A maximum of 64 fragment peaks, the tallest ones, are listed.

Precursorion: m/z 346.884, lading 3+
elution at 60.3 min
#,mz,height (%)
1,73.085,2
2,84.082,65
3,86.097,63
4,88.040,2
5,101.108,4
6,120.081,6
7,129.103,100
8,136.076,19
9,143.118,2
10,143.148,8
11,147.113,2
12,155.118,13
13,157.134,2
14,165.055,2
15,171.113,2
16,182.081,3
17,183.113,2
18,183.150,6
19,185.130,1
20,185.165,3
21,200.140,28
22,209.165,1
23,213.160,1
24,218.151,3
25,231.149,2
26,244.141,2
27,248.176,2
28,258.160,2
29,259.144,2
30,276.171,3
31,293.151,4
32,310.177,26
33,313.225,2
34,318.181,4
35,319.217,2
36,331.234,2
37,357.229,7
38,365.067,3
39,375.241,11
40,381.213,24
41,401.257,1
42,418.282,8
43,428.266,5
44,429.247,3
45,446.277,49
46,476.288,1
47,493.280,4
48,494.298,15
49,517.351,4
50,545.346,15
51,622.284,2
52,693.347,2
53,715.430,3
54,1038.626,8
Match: KFVAVLAKY
ID confidence: near certain
Other candidates: n/a
Formula: C52H83N11O11 | Monoisotopic mass: 1037.6274 Da | Matched intensity: 69% | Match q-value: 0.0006 | Protein match: Sulfhydryl oxidase 1 (QSOX1, O00391) | Stretches of unproven order: K1-F2
Annotated peaks:
mz,ion
182.081,y1
310.177,y2
381.213,y3
494.298,y4
276.171,b2
375.241,b3
446.277,b4
545.346,b5
293.151,y2-NH3
476.288,y4-H2O
258.160,b2-H2O
259.144,b2-NH3
357.229,b3-H2O
428.266,b4-H2O
429.247,b4-NH3
101.108,a1
248.176,a2
418.282,a4
517.351,a5
143.118,int. VA-CO
157.134,int. LA-CO
171.113,int. VA
185.130,int. LA
185.165,int. VL-CO
200.140,int. AK
213.160,int. VL
313.225,int. LAK
318.181,int. FVA
84.082,Imm-K-NH3
86.097,Imm-L/I
120.081,Imm-F
136.076,Imm-Y

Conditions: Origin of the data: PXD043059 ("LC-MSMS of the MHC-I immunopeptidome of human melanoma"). The sample is from Homo sapiens. The sample: extract: MHC class I immunoprecipitated peptides. The workflow contained no protease digestion step. Which instrument? orbitrap.